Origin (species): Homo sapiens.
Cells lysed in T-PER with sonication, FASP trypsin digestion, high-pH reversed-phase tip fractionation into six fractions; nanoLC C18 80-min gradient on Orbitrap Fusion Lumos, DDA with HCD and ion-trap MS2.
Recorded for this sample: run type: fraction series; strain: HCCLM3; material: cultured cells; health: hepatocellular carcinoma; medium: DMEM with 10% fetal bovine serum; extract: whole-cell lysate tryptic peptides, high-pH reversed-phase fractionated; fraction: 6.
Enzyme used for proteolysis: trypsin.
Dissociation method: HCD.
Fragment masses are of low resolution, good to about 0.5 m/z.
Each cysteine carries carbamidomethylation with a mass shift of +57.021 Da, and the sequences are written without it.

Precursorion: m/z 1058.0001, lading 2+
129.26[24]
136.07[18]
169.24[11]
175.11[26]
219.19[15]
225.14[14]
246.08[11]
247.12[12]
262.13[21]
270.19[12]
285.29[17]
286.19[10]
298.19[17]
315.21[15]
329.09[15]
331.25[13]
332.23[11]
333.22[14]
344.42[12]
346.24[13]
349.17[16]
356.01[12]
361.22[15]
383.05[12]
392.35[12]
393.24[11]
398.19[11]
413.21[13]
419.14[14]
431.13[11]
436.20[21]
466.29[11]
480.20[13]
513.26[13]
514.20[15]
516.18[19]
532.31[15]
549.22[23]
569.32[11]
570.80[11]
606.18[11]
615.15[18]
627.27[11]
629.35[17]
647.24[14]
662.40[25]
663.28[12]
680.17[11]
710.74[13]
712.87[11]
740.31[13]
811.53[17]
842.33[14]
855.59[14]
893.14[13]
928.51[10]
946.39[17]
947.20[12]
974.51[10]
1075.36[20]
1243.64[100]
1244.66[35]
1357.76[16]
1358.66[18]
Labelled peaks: 175.11 y1 +R | 436.20 y3 +CT | 549.22 y4 +L | 662.40 y5 +L | 946.39 y8 +NAV | 1243.64 y11 +PAE | 1357.76 y12 +N | 247.12 b2 +VF | 361.22 b3 +N | 419.14 y3-NH3 | 928.51 y8-H2O | 740.31 b6-H2O | 219.19 a2 | 333.22 a3 | 480.20 a4 | 136.07 Y immonium | 663.28 y5 isotope | 947.20 y8 isotope | 1244.66 y11 isotope
Best candidate: VFNM[Oxidation]SYNPAENAVLLCTR
Posterior probability: 99%
Cleavages seen: 9 of 17
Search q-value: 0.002
Source protein: Coatomer subunit alpha (COPA, P53621)
Location: 365-382
Taxon: Homo sapiens